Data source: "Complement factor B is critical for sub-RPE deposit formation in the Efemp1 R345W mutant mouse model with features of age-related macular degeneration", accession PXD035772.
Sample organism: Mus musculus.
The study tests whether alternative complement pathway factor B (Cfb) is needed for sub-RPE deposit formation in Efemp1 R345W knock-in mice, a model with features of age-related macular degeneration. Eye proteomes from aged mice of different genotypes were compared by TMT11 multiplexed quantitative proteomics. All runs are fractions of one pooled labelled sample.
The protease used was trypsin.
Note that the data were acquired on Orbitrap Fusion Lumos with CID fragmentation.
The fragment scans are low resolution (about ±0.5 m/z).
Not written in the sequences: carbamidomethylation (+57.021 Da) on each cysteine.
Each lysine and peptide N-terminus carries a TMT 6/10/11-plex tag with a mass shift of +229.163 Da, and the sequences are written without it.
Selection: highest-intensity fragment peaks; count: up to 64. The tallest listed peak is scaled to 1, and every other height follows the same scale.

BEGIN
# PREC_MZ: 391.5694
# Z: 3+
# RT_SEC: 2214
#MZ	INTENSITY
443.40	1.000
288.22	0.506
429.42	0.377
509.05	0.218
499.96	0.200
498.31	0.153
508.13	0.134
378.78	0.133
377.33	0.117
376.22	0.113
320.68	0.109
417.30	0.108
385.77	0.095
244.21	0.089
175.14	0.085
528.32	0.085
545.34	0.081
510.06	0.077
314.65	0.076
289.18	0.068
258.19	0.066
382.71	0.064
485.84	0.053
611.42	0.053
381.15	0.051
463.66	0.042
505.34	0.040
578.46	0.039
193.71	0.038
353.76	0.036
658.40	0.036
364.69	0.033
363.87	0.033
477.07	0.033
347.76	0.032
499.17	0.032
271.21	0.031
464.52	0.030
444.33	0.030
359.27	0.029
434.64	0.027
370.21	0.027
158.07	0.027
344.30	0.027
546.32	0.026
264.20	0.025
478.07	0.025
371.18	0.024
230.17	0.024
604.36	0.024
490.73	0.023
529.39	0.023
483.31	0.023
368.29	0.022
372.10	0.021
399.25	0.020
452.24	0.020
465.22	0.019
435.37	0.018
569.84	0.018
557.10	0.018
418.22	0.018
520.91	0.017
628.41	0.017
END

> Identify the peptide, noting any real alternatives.
RELQELR [near certain]

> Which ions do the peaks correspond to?
175.14 is y1; 288.22 is y2; 417.30 is y3; 545.34 is y4; 658.40 is y5; 378.78 is b4++; 443.40 is b5++; 499.96 is b6++; 528.32 is y4-NH3; 320.68 is y5-H2O++; 498.31 is b2-NH3; 418.22 is y3 iso1; 499.17 is b2-NH3 iso1; 529.39 is y4-NH3 iso1; 546.32 is y4 iso1

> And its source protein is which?
Nitric oxide-associated protein 1 (Noa1, Q9JJG9), residues 87 to 93 (not unique: other genes encoding it, 1).

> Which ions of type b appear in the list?
b4, b5 and b6.

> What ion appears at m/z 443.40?
At m/z 443.40 the ion is b5++, which denotes the first 5 residues (RELQE), charge 2+.